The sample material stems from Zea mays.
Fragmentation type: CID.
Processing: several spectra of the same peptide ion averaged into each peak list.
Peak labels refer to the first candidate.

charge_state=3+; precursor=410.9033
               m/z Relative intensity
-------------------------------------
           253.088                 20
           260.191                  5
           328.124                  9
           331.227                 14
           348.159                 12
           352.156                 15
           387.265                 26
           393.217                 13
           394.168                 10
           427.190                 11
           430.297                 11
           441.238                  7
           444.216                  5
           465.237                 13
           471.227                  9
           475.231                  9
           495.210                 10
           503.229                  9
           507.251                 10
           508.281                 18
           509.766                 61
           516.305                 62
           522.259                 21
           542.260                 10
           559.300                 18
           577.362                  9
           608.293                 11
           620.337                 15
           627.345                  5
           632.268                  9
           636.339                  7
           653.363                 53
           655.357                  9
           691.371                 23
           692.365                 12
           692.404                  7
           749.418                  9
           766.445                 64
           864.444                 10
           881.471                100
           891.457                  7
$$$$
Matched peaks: y(7) = 881.47; y(6) = 766.45; y(4) = 516.31; y(8)++ = 509.77; y(5) = 653.36; y(3) = 387.27; HD internal = 253.09; y(9)++ = 559.30; VHD internal = 352.16; b(4) = 465.24; DLHE internal = 495.21; y(7)-NH3 = 864.44; HDLH internal = 503.23; y(6)-NH3 = 749.42; y(7)++ = 441.24; y(5)-NH3 = 636.34
Top hit: IVHDLHELVR - 0.99
PTMs: none; Explained intensity: 64%; Backbone bonds with an ion: 7 of 9; Order not fixed by the main ion series: L8-R10